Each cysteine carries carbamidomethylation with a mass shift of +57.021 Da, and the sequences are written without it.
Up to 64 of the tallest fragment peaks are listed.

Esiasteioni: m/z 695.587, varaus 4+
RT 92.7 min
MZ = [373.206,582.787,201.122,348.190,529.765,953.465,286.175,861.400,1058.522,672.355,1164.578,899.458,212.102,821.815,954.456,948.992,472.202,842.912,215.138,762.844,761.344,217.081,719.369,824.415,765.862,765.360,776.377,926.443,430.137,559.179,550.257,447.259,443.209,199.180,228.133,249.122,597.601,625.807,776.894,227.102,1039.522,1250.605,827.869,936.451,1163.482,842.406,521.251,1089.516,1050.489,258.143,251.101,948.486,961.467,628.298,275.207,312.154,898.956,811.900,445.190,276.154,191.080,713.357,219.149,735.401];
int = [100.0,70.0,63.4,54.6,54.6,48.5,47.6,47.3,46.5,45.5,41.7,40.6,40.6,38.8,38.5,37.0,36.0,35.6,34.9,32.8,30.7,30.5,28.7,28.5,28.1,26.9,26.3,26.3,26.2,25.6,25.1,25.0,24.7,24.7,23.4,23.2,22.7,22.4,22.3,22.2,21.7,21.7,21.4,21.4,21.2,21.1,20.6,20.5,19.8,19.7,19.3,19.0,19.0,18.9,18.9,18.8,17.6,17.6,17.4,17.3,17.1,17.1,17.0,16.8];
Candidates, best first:
* SIFVLHACAHNPTGTDPNQEEWKK, probability 90%
Formula: C122H183N35O38S
Explained intensity: 27%
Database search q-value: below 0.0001
Taxon: Sparus aurata
Measured neutral mass: 2778.319 Da
Ion assignments: b2 (201.122); y2 (275.207); b3 (348.190); b4 (447.259); internal PTGTD (472.202); y8-17^2 (521.251); y8^2 (529.765); b11^2 (625.807); y5 (719.369); y13^2 (765.360); y13^2 M+1 (765.862); b16^2 (861.400); y7 (961.467); y8 (1058.522); b11 (1250.605)

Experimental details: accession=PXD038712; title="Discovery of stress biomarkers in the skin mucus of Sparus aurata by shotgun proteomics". Sampled organism(s): Sparus aurata. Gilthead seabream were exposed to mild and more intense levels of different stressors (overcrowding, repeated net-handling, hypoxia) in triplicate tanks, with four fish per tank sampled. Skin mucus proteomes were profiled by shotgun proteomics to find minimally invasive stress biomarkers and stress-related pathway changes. Protease for the digest: trypsin. These spectra were measured on Q Exactive.